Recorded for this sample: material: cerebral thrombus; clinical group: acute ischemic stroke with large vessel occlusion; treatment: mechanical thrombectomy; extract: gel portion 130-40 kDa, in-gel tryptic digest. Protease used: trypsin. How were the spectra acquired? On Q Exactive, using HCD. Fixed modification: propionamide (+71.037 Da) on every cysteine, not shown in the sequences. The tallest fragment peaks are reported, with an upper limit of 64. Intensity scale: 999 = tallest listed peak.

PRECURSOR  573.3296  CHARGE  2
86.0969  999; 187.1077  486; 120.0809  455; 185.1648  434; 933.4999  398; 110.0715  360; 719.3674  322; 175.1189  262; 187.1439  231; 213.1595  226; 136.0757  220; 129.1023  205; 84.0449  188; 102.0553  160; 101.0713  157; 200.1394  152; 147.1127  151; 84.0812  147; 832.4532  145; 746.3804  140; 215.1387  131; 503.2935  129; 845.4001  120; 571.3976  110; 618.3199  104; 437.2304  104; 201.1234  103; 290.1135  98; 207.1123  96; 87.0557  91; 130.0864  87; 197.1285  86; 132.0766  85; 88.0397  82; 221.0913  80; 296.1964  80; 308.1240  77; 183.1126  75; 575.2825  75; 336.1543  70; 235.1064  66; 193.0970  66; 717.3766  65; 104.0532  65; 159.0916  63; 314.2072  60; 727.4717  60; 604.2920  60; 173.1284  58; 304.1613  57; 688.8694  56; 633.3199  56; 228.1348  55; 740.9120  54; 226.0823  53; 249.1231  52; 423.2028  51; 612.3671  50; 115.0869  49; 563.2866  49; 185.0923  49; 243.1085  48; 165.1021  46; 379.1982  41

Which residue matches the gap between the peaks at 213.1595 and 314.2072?
The match is threonine (T): gap 101.0477, residue mass 101.0477.

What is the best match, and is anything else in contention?
VLTLTDQVTR
Match confidence: high, 99%

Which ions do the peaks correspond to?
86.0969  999 [imm(L/I)]; 187.1077  486 [unknown]; 120.0809  455 [unknown]; 185.1648  434 [a2]; 933.4999  398 [y8]; 110.0715  360 [unknown]; 719.3674  322 [y6]; 175.1189  262 [y1]; 187.1439  231 [unknown]; 213.1595  226 [b2]; 136.0757  220 [unknown]; 129.1023  205 [unknown]; 84.0449  188 [imm(Q-NH3)]; 102.0553  160 [unknown]; 101.0713  157 [imm(Q)]; 200.1394  152 [unknown]; 147.1127  151 [unknown]; 84.0812  147 [unknown]; 832.4532  145 [y7]; 746.3804  140 [unknown]; 215.1387  131 [unknown]; 503.2935  129 [y4]; 845.4001  120 [unknown]; 571.3976  110 [unknown]; 618.3199  104 [y5]; 437.2304  104 [unknown]; 201.1234  103 [unknown]; 290.1135  98 [unknown]; 207.1123  96 [unknown]; 87.0557  91 [unknown]; 130.0864  87 [unknown]; 197.1285  86 [unknown]; 132.0766  85 [unknown]; 88.0397  82 [imm(D)]; 221.0913  80 [unknown]; 296.1964  80 [b3-H2O]; 308.1240  77 [unknown]; 183.1126  75 [unknown]; 575.2825  75 [unknown]; 336.1543  70 [unknown]; 235.1064  66 [unknown]; 193.0970  66 [unknown]; 717.3766  65 [unknown]; 104.0532  65 [unknown]; 159.0916  63 [unknown]; 314.2072  60 [b3]; 727.4717  60 [unknown]; 604.2920  60 [unknown]; 173.1284  58 [unknown]; 304.1613  57 [unknown]; 688.8694  56 [unknown]; 633.3199  56 [unknown]; 228.1348  55 [unknown]; 740.9120  54 [unknown]; 226.0823  53 [unknown]; 249.1231  52 [unknown]; 423.2028  51 [unknown]; 612.3671  50 [unknown]; 115.0869  49 [unknown]; 563.2866  49 [unknown]; 185.0923  49 [unknown]; 243.1085  48 [unknown]; 165.1021  46 [unknown]; 379.1982  41 [unknown]

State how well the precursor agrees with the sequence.
Taking 573.3299 as the calculated m/z, the error equals -0.5 ppm.

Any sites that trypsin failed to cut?
Missed sites: 0.

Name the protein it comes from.
Integrin beta-3 (ITGB3, P05106), residues 219 to 228.

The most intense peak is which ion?
The peak at m/z 86.0969 is assigned to imm(L/I), which represents the immonium ion of leucine or isoleucine.